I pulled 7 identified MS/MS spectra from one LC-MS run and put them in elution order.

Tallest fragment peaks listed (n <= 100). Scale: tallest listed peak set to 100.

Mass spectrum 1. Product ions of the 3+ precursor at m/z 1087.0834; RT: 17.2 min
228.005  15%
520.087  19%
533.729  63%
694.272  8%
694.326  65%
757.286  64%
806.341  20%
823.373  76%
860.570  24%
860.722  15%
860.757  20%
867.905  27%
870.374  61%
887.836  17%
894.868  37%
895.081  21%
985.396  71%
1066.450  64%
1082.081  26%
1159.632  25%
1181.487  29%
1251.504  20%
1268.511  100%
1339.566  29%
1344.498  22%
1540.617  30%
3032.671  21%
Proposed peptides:
1) FNNDHEIDESC[Carbamidomethyl]NDESNASDNEESSC[Carbamidomethyl]GKR (prob. 90%)
Modified residues: carbamidomethylation on C11 and carbamidomethylation on C25; Taxon: Phaeodactylum tricornutum
Fragment matches: {"y6": 694.326, "y7": 823.373, "y9": 1066.450, "y9 2+": 533.729, "y10": 1181.487, "y11": 1268.511, "y12": 1339.566, "y14": 1540.617, "b6": 757.286, "b7": 870.374, "b8": 985.396, "y7-NH3": 806.341}

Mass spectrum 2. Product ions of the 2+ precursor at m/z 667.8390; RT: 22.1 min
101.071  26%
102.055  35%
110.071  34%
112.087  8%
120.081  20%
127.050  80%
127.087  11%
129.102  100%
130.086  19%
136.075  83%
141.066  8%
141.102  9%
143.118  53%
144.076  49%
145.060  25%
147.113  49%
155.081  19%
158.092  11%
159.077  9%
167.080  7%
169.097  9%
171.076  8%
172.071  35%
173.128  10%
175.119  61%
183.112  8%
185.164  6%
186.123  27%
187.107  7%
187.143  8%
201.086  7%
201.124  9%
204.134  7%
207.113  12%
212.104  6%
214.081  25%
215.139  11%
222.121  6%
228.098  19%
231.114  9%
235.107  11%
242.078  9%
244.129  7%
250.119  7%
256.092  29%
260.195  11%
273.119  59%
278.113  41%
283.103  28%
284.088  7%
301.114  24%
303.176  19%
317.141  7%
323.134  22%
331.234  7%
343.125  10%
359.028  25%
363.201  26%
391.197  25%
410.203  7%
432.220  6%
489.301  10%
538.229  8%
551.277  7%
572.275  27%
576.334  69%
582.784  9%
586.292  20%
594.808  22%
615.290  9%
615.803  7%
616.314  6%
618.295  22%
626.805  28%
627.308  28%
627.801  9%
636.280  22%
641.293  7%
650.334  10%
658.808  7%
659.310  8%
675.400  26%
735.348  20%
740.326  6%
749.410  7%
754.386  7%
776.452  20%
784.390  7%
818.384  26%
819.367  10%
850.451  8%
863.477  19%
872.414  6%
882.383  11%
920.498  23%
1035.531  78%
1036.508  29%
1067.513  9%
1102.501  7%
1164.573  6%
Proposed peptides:
1) VAPGC[Carbamidomethyl]TVVSTSTR (prob. 90%)
Modified residues: carbamidomethylation on C5; Taxon: Phaeodactylum tricornutum
Fragment matches: {"y1": 175.119, "y3": 363.201, "y5": 551.277, "y6": 650.334, "y7": 749.410, "y8": 850.451, "y10": 1067.513, "y11": 1164.573, "y11 2+": 582.784, "y12 2+": 618.295, "b8": 784.390, "y1-NH3": 158.092, "a2": 143.118, "precursor-NH3 2+": 659.310, "imm R-NH3": 112.087}

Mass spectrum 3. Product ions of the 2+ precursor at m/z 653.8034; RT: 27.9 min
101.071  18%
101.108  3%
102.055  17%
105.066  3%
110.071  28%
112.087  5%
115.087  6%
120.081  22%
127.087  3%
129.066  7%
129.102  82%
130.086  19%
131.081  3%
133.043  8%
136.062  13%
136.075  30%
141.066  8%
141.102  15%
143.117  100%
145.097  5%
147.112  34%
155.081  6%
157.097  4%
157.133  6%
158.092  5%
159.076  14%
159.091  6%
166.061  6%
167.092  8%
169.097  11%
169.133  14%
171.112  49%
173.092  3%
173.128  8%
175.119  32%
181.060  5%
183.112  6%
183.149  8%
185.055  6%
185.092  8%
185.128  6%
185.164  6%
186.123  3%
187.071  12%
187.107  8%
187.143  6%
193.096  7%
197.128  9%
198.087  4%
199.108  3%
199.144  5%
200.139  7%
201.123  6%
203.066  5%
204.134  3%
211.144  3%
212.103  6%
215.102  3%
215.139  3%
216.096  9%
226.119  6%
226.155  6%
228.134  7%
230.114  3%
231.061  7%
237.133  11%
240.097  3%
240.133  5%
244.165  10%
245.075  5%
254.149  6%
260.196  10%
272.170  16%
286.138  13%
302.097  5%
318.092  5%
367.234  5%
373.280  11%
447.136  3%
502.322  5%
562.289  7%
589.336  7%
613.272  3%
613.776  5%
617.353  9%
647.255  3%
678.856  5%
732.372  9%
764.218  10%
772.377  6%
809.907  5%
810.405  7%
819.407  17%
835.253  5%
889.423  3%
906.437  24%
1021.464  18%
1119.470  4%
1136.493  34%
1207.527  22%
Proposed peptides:
1) VADDSSDDEIIK (prob. 99%)
Modified residues: none; Taxon: Phaeodactylum tricornutum
Fragment matches: {"y1": 147.112, "y2": 260.196, "y3": 373.280, "y4": 502.322, "y5": 617.353, "y6": 732.372, "y7": 819.407, "y8": 906.437, "y9": 1021.464, "y10": 1136.493, "y11": 1207.527, "b2": 171.112, "b3": 286.138, "y1-H2O": 129.102, "y1-NH3": 130.086, "y10-NH3": 1119.470, "a2": 143.117, "ADD internal": 302.097, "DDS internal": 318.092, "SDDE internal": 447.136, "imm K": 101.108, "imm E": 102.055}

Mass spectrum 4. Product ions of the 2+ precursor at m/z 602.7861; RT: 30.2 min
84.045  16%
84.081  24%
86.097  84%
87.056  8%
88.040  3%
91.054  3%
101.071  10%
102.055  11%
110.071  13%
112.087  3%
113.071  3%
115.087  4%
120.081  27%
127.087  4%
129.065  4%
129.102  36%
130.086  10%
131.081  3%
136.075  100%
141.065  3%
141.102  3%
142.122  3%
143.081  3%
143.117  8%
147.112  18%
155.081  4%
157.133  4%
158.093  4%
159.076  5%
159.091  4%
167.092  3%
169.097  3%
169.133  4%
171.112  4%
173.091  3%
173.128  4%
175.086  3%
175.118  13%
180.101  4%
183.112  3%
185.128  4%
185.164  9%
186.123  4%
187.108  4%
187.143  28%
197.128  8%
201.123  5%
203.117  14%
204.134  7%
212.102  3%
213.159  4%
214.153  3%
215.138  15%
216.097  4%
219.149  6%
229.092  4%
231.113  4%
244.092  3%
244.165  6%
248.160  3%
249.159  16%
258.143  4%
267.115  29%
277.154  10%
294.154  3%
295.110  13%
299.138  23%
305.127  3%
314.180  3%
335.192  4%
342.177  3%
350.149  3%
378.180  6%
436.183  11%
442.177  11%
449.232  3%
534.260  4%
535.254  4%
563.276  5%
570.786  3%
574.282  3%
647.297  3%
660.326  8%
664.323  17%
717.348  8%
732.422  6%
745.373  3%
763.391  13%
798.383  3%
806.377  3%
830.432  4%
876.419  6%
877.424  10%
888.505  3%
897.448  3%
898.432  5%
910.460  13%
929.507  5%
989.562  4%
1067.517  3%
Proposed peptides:
1) M[Oxidation]FFVTNNSTK (prob. 99%)
Modified residues: oxidation on M1; Taxon: Phaeodactylum tricornutum
Fragment matches: {"y1": 147.112, "y2": 248.160, "y3": 335.192, "y4": 449.232, "y5": 563.276, "y6": 664.323, "y7": 763.391, "y8": 910.460, "b2": 295.110, "b3": 442.177, "y1-H2O": 129.102, "y1-NH3": 130.086, "y6-NH3": 647.297, "y7-H2O": 745.373, "b2-CH4SO": 231.113, "b3-CH4SO": 378.180, "b7-CH4SO": 806.377, "a2": 267.115, "precursor-CH4SO 2+": 570.786, "imm K-NH3": 84.081, "imm N": 87.056, "imm F": 120.081}

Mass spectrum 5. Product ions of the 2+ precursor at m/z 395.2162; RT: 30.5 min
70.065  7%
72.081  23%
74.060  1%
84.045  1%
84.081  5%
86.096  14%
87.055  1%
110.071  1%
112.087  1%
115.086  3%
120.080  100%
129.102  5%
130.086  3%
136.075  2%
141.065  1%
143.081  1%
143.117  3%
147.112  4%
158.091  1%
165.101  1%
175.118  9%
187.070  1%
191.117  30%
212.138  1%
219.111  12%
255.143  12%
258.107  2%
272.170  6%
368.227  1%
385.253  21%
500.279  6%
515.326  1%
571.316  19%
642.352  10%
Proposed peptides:
1) FAADLPR (prob. 99%)
Modified residues: none; Taxon: Phaeodactylum tricornutum
Fragment matches: {"y1": 175.118, "y2": 272.170, "y3": 385.253, "y4": 500.279, "y5": 571.316, "y6": 642.352, "b2": 219.111, "y1-NH3": 158.091, "y2-NH3": 255.143, "y3-NH3": 368.227, "a2": 191.117, "AA-CO internal": 115.086, "AA internal": 143.081, "AD internal": 187.070, "AAD internal": 258.107, "imm P": 70.065, "imm L/I": 86.096, "imm R-NH3": 112.087, "imm F": 120.080}

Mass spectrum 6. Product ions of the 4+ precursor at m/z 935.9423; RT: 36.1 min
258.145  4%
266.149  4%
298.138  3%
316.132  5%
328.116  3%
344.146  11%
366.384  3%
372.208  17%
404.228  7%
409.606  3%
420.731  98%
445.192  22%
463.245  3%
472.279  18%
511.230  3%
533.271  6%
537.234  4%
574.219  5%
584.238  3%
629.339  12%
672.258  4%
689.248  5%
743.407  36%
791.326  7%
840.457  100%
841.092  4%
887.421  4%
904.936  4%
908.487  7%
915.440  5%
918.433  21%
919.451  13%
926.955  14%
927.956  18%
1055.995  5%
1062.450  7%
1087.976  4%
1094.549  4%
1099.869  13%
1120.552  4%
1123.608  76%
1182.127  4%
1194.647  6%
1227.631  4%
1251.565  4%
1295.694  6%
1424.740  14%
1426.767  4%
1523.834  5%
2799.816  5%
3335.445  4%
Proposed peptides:
1) VEDTPM[Oxidation]AEEDSSAKPENQDKVETAPSVPPLEASAR (prob. 90%)
Modified residues: oxidation on M6; Taxon: Phaeodactylum tricornutum
Fragment matches: {"y4": 404.228, "y5": 533.271, "y7": 743.407, "y7 2+": 372.208, "y8": 840.457, "y8 2+": 420.731, "y11": 1123.608, "y12": 1194.647, "y13": 1295.694, "y14": 1424.740, "y15": 1523.834, "y22 2+": 1182.127, "y24 3+": 841.092, "b3": 344.146, "b4": 445.192, "PM[Oxidation]A internal": 316.132, "PM[Oxidation]AEE internal": 574.219, "PM[Oxidation]AEED internal": 689.248}

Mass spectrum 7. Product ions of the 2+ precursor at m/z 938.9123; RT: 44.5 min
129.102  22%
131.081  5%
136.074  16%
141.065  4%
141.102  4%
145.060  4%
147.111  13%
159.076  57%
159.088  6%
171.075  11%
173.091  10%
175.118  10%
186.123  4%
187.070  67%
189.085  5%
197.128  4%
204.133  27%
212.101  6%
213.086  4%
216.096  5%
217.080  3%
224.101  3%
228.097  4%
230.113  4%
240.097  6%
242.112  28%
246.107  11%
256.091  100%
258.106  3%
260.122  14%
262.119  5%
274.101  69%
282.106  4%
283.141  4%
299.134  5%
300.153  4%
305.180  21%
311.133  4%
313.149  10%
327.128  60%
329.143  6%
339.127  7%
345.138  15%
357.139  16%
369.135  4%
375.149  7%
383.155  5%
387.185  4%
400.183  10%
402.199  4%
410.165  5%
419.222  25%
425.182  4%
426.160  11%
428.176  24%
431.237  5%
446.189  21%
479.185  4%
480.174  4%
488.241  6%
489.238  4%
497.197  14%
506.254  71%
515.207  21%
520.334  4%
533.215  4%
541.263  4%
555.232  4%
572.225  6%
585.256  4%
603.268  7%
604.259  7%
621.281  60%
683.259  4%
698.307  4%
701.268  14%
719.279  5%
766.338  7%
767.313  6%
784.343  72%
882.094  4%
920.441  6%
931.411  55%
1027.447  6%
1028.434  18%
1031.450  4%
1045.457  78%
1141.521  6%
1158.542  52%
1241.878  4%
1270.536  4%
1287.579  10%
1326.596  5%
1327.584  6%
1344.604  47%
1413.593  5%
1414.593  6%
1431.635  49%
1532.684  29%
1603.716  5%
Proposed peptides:
1) DASATSGEINFYDSNTGK (prob. 99%)
Modified residues: none; Taxon: Phaeodactylum tricornutum
Fragment matches: {"y1": 147.111, "y2": 204.133, "y3": 305.180, "y4": 419.222, "y5": 506.254, "y6": 621.281, "y7": 784.343, "y8": 931.411, "y9": 1045.457, "y10": 1158.542, "y11": 1287.579, "y12": 1344.604, "y13": 1431.635, "y14": 1532.684, "y15": 1603.716, "b2": 187.070, "b3": 274.101, "b4": 345.138, "b5": 446.189, "b6": 533.215, "b8": 719.279, "y1-H2O": 129.102, "y2-H2O": 186.123, "y4-NH3": 402.199, "y5-H2O": 488.241, "y6-H2O": 603.268, "y6-NH3": 604.259, "y7-H2O": 766.338, "y7-NH3": 767.313, "y9-H2O": 1027.447, "y9-NH3": 1028.434, "y10-NH3": 1141.521, "y12-H2O": 1326.596, "y12-NH3": 1327.584, "y13-NH3": 1414.593, "b3-H2O": 256.091, "b4-H2O": 327.128, "b5-H2O": 428.176, "b6-H2O": 515.207, "b7-H2O": 572.225, "b8-H2O": 701.268, "a2": 159.076, "a3": 246.107, "SG internal": 145.060, "TS-H2O internal": 171.075, "AT internal": 173.091, "TS internal": 189.085, "ASA-H2O internal": 212.101, "NT internal": 216.096, "ASA internal": 230.113, "SAT-H2O internal": 242.112, "SAT internal": 260.122, "NF internal": 262.119, "GEI internal": 300.153, "TSGE internal": 375.149, "SGEI internal": 387.185, "NFY internal": 425.182, "FYD internal": 426.160, "YDSN internal": 480.174, "imm Y": 136.074}

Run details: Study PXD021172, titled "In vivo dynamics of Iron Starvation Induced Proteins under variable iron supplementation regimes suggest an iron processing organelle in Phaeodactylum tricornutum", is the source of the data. This sample is of Phaeodactylum tricornutum origin. The study follows the in vivo localisation of fluorescently tagged iron starvation induced proteins in the diatom Phaeodactylum tricornutum under different iron sources and iron status. A global proteomic analysis compared iron-deficient cells with iron-deficient cells exposed to the siderophore-analogue gallium-desferrichrome (Ga(III)-DFCH) to identify cellular responses to siderophores. The sample: material: cells. Enzymatic digestion was performed using trypsin. The mass spectrometer was Q Exactive Plus.